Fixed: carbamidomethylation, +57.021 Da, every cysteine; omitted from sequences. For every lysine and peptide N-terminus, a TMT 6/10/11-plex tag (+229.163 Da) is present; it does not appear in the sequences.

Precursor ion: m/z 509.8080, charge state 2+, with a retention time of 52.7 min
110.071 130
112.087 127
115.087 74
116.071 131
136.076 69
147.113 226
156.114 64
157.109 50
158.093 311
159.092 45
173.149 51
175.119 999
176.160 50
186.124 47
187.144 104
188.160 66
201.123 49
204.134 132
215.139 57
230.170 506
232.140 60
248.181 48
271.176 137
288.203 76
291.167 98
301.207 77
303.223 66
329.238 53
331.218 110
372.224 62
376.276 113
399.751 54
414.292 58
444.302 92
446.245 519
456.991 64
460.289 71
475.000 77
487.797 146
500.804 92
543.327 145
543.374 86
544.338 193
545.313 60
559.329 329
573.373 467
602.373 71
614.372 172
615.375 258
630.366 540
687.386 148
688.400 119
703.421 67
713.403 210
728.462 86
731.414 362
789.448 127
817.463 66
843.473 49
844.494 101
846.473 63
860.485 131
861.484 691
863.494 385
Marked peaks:
175.119 y1 +R
288.203 y2 +L
460.289 y4 +AT
573.373 y5 +L
688.400 y6 +D
331.218 b1 +T
446.245 b2 +D
559.329 b3 +L
630.366 b4 +A
731.414 b5 +T
844.494 b6 +L
157.109 y1-H2O
158.093 y1-NH3
271.176 y2-NH3
372.224 y3-NH3
713.403 b5-H2O
303.223 a1
602.373 a4
703.421 a5
500.804 p-H2O++
187.144 TL-CO internal
215.139 TL internal
112.087 immonium R-NH3
230.170 intact tag
First choice: TDLATLR (prob. 0.99)
Molecular formula: C41[13C]4H80N11[15N]O14
Calculated mass: 1017.6021 Da
Error: -0.7 ppm
Explained intensity: 54%
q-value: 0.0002
Organism: Homo sapiens
Observed mass: 1017.601 Da

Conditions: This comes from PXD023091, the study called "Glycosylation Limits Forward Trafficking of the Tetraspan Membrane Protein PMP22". Organism(s): Homo sapiens. Recorded for this sample: strain: HEK293; material: cell lysate; treatment: anti-myc co-immunoprecipitation (PMP22 bait); extract: anti-myc immunoprecipitate; method: TMT 6-plex, MudPIT LC-MS/MS. Enzyme used for proteolysis: trypsin. Fragmentation | HCD.